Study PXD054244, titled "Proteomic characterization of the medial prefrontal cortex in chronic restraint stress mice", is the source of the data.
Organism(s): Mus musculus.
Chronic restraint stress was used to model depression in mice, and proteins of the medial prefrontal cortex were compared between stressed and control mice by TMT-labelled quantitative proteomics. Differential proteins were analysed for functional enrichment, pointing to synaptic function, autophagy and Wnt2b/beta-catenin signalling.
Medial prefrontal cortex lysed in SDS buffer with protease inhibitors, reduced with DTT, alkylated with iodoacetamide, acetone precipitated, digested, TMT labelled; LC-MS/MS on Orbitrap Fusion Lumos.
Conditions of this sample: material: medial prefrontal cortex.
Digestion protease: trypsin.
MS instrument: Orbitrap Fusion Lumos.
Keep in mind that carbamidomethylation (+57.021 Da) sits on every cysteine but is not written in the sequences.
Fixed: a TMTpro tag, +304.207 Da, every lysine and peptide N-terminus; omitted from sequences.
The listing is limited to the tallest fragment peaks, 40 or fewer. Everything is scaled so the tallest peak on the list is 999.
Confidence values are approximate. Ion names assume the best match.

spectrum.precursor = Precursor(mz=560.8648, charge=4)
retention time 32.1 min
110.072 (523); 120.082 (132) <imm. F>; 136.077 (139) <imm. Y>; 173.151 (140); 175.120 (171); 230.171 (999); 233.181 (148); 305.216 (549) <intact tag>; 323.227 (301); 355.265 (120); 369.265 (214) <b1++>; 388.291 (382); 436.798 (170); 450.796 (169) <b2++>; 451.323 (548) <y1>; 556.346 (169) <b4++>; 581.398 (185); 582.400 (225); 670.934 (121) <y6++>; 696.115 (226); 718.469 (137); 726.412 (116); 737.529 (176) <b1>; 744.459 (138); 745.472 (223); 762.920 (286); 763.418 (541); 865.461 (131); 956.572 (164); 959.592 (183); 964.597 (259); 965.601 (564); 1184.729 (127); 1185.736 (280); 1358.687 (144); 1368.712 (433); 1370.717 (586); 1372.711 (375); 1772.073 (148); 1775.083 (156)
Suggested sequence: KYPNVFKK, 95%
Mods: only the fixed ones
Formula: C82[13C]28H178N16[15N]8O23
Monoisotopic mass: 2239.4199 Da
Precursor error: +4.6 ppm
Bond coverage: 4 of 7
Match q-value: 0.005
From protein: S-adenosylhomocysteine hydrolase-like protein 1 (Ahcyl1, Q80SW1)
Location: 240-247
Precursor neutral mass: 2239.430 Da